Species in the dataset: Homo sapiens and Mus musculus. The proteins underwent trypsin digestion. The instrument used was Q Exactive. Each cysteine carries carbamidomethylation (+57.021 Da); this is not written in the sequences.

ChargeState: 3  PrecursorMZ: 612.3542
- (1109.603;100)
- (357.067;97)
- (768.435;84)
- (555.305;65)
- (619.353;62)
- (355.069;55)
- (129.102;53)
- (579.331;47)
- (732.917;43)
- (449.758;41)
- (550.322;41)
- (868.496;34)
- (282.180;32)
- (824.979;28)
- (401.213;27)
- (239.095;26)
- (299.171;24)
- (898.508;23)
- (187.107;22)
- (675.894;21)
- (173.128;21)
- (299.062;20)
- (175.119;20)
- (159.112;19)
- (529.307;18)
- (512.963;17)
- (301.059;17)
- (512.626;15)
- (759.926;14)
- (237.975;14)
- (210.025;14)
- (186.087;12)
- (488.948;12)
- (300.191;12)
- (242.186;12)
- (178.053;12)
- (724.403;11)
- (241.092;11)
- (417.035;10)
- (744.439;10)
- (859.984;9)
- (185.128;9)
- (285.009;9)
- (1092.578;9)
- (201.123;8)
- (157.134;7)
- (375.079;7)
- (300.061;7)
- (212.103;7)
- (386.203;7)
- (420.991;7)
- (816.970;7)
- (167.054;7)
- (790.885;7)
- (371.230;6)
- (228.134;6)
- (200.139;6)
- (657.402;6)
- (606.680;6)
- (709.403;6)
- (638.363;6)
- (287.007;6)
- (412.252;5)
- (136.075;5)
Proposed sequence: VSLANLKPNPGSKKPER
Confidence: secure
Mass error: -0.9 ppm | Share of listed intensity explained: 71% | Measured neutral mass: 1834.041 Da
Assigned peaks:
mz,ion
175.119,y1
401.213,y3
529.307,y4
657.402,y5
744.439,y6
898.508,y8
449.758,y8^2
1109.603,y10
555.305,y10^2
619.353,y11^2
675.894,y12^2
732.917,y13^2
768.435,y14^2
512.626,y14^3
824.979,y15^2
550.322,y15^3
868.496,y16^2
579.331,y16^3
187.107,b2
300.191,b3
371.230,b4
412.252,b8^2
1092.578,y10-NH3
724.403,y13-NH3^2
759.926,y14-NH3^2
859.984,y16-NH3^2
282.180,b3-H2O
709.403,b14-NH3^2
159.112,a2
606.680,parent-NH3^3
157.134,int(LA-CO)
173.128,int(SL-CO)
185.128,int(LA)
186.087,int(AN)
200.139,int(NL-CO)
201.123,int(SL)
212.103,int(PN)
228.134,int(NL)
242.186,int(LK)
299.171,int(LAN)
386.203,int(SLAN)
512.963,y14^3 isotope